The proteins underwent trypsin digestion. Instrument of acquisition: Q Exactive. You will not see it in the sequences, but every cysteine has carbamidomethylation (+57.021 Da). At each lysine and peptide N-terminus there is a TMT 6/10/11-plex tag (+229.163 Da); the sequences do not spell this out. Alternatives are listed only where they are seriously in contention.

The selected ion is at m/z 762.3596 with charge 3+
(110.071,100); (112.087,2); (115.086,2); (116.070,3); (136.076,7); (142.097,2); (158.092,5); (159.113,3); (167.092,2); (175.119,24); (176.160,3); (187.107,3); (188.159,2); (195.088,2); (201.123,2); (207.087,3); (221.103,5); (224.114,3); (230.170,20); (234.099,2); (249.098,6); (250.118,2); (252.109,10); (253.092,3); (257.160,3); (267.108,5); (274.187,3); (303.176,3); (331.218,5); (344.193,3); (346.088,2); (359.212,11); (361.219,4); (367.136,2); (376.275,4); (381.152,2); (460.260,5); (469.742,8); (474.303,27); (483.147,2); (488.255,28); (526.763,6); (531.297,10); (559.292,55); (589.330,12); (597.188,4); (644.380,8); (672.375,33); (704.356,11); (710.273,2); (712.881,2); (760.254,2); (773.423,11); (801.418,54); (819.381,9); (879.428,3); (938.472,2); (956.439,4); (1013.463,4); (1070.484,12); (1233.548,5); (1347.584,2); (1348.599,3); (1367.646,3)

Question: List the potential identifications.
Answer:
#1 EEAIEHNYGGHDDDLSVR (confidence 0.99)

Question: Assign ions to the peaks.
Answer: 110.07: immonium H; 559.29: b3; 801.42: b5; 672.38: b4; 488.26: b2; 474.30: y4; 175.12: y1; 230.17: cleaved tag; 589.33: y5; 1070.48: y10; 359.21: b1; 773.42: a5; 704.36: y6; 252.11: int. HN; 531.30: a3; 819.38: y7; 469.74: b6^2; 644.38: a4; 136.08: immonium Y; 249.10: int. EH-H2O; 526.76: b7^2; 158.09: y1-NH3; 1233.55: y11; 460.26: a2; 267.11: int. EH; 331.22: a1; 956.44: y8; 361.22: y3; 1013.46: y9; 159.11: int. SV-CO; 1348.60: y12 13C; 253.09: int. HD; 257.16: y2-NH3; 274.19: y2; 344.19: y3-NH3; 187.11: int. SV; 224.11: int. HN-CO; 167.09: int. GH-CO; 1347.58: y12; 112.09: immonium R-NH3; 195.09: int. GH; 938.47: b6; 381.15: int. EHN; 367.14: int. GGHD; 201.12: int. LS; 483.15: int. HDDD; 346.09: int. DDD

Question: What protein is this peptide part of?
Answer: Ubiquitin carboxyl-terminal hydrolase 7 (USP7, Q93009), residues 491 to 508.

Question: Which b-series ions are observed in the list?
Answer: b1, b2, b3, b4, b5, b6 and b7.